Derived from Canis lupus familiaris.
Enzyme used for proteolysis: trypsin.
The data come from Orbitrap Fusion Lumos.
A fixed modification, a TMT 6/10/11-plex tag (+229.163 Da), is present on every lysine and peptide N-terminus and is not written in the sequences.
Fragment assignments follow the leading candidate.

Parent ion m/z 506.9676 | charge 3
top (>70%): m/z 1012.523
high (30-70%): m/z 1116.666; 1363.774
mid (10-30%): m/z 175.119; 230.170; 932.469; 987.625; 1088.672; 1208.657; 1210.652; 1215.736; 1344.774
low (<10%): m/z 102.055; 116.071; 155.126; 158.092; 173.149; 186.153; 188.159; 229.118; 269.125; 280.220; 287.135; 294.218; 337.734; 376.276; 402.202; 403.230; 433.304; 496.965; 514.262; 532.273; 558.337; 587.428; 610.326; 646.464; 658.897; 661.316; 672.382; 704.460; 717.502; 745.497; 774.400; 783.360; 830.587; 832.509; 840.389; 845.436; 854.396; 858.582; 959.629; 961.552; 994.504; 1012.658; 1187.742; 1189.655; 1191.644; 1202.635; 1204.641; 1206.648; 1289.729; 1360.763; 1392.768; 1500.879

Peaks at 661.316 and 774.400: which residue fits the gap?
The gap comes to 113.084. The residue that fits is leucine or isoleucine (L/I), residue mass 113.084.

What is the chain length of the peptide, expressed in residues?
9 residues.

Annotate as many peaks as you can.
102.055 -> immonium E, 158.092 -> y1-NH3, 175.119 -> y1, 229.118 -> int(EV), 230.170 -> tag ion, 287.135 -> y2-NH3, 294.218 -> b1++, 337.734 -> b2++, 403.230 -> y3, 514.262 -> y4-H2O, 532.273 -> y4, 587.428 -> b1, 646.464 -> a2, 661.316 -> y5, 717.502 -> a3, 745.497 -> b3, 774.400 -> y6, 830.587 -> a4, 845.436 -> y7, 858.582 -> b4, 932.469 -> y8, 959.629 -> a5, 987.625 -> b5, 1088.672 -> a6, 1116.666 -> b6, 1187.742 -> a7, 1215.736 -> b7, 1344.774 -> b8

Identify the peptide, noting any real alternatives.
KSALEEVER (prob. 0.99)

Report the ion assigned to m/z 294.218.
m/z 294.218 is assigned as b1++, that is, the first residue (K), charge 2+.

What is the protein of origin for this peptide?
Plectin (PLEC, A0A8I3N0L9), residues 2084 to 2092.

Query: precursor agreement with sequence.
Error in ppm: -0.6 (calculated m/z 506.9679).

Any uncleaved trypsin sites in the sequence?
n = 1; after K1.